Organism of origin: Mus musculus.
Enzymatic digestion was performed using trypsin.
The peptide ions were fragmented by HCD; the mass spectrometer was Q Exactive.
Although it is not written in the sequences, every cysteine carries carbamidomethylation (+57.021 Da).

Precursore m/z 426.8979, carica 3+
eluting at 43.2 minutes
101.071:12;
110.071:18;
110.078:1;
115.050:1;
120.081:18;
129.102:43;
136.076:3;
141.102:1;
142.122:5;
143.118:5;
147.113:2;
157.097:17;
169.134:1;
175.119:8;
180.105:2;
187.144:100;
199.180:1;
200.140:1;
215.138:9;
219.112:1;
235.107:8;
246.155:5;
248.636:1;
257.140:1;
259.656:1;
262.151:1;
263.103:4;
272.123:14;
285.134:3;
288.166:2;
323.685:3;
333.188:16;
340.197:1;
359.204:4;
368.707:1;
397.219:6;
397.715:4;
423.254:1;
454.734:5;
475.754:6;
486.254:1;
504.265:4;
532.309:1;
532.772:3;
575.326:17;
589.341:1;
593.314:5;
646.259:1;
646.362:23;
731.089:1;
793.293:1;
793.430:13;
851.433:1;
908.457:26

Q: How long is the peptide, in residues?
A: It has 11 residues.

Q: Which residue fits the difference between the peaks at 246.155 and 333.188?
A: The separation is 87.033, consistent with serine (S) at residue mass 87.032.

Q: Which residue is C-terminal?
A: R (arginine).

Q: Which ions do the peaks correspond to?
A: 175.12 y1, 246.16 y2, 333.19 y3, 575.33 y4, 288.17 y4^2+, 646.36 y5, 323.69 y5^2+, 793.43 y6, 397.22 y6^2+, 908.46 y7, 454.73 y7^2+, 504.27 y8^2+, 532.77 y9^2+, 215.14 b2, 486.25 b5, 187.14 a2, 129.10 internal GV-CO, 157.10 internal GV, 219.11 internal FA, 235.11 internal DF-CO, 263.10 internal DF, 272.12 internal GVD, 120.08 imm F

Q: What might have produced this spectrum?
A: TIGVDFAK(+114.04)SAR
How sure: 0.99

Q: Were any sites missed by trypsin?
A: No missed cleavages.

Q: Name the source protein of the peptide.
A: RNA-binding protein 5 (Rbm5, Q91YE7), residues 307 to 317.

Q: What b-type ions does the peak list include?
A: b2 and b5.

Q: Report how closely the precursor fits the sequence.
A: A theoretical m/z of 426.8982 puts the error at -0.7 ppm.